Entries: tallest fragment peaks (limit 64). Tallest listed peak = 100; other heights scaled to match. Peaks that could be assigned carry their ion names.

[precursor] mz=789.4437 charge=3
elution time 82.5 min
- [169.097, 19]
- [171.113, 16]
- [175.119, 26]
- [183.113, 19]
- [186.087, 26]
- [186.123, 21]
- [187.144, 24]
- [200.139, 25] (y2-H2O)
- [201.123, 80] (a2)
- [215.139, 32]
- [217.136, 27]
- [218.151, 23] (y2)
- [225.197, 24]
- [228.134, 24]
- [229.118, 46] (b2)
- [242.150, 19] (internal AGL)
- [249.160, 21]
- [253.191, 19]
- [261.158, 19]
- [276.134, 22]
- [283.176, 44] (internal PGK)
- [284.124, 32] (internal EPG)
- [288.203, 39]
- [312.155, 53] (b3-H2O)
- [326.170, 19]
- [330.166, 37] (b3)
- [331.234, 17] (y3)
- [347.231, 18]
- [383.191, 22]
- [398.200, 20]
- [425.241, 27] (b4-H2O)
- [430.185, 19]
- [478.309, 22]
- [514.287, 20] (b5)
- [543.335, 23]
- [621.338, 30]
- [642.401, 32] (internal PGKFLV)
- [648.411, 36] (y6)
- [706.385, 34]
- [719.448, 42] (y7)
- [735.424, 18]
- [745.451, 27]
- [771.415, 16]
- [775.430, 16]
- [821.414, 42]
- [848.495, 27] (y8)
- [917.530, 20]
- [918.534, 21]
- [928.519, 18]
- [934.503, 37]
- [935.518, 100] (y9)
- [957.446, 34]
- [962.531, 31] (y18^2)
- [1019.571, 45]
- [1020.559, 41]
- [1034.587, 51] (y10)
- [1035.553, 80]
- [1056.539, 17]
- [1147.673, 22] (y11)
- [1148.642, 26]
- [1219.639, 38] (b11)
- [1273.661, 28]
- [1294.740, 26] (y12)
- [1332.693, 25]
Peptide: DLTLAFEPGKFLVSEAGLFLAK
Estimated probability: 90%
Mods: none; Formula: C113H176N24O31; Intensity explained: 43%; Cleavages seen: 13 of 21; Observed mass: 2365.309 Da

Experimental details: The origin of the sample is Maribacter sp. MAR_2009_72. The study asks how particle-associated Maribacter strains degrade laminarin without a canonical polysaccharide utilization locus. Maribacter sp. MAR_2009_72 was grown on limiting casamino acids alone or with added laminarin, glucose or galactose, in triplicate cultures, and whole-cell proteomes were compared. The sample: strain: MAR_2009_72 (DSM 29384); material: cells; medium: HaHa_100V with 0.3 g/L casamino acids; treatment: galactose; dose: 2 g/L; time: harvest at OD600 0.25. Digested with trypsin. MS2 spectra: HCD, acquired on Q Exactive HF.